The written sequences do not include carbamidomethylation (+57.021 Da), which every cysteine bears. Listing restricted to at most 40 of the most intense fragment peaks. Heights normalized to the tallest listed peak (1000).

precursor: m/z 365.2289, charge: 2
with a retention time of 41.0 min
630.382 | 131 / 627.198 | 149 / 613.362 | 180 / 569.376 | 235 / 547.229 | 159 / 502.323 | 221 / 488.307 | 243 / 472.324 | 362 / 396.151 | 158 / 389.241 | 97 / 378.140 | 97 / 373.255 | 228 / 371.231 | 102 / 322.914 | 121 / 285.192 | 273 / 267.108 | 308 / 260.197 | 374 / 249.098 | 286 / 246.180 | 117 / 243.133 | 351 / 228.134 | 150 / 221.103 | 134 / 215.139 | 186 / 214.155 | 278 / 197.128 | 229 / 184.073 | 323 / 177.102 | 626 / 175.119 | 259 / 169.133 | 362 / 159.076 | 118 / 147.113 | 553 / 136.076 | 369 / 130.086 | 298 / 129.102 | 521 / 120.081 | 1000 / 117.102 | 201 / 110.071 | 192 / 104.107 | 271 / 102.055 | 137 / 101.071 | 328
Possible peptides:
1. AGIEVLK | fair
2. AGIVELK | speculative
These differ by one swap of neighbours.
Measured neutral mass: 728.443 Da
What each peak is (first sequence): 101.071 a2, 102.055 immonium E, 129.102 y1-H2O, 130.086 y1-NH3, 147.113 y1, 214.155 a3, 260.197 y2, 488.307 y4

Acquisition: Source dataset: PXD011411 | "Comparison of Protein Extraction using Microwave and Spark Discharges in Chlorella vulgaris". Sample origin: Chlorella vulgaris. Experimental condition: material: whole cells; treatment: spark discharge; extract: pellet; time: directly processed. Peptides were produced with trypsin as the protease. Recorded with HCD fragmentation (instrument: Q Exactive).